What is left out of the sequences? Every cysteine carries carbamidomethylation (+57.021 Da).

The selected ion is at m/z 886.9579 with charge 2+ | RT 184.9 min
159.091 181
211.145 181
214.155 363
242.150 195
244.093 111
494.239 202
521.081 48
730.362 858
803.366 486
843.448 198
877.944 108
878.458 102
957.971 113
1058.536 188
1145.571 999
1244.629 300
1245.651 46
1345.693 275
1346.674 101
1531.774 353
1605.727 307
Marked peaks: 159.091 is imm. W, 211.145 is internal LP, 214.155 is a2, 242.150 is b2, 730.362 is y6, 843.448 is y7, 877.944 is prec-H2O(2+), 1058.536 is y9, 1145.571 is y10, 1244.629 is y11, 1345.693 is y12, 1531.774 is y13
Assignment: QIWTVSSQLPNWSAR
Reliability: 99%
Modifications: none; Calculated mass: 1771.9006 Da; Share of listed intensity explained: 73%; Source protein: HTH tetR-type domain-containing protein (PP_1941, Q88LJ1); Residues: 135-149; Measured neutral mass: 1771.901 Da; Residues whose order the peaks leave open: Q1-I2, S7-Q8, P10-R15

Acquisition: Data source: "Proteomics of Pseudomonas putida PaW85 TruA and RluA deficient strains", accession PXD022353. Sample organism: Pseudomonas putida KT2440. The sample: strain: PaW85 (KT2440 isogenic); material: whole cells; genotype: truA deletion; medium: M9 glucose + casamino acids; time: mid-log phase. Proteins were subjected to digestion with trypsin. Acquisition instrument: LTQ Orbitrap XL.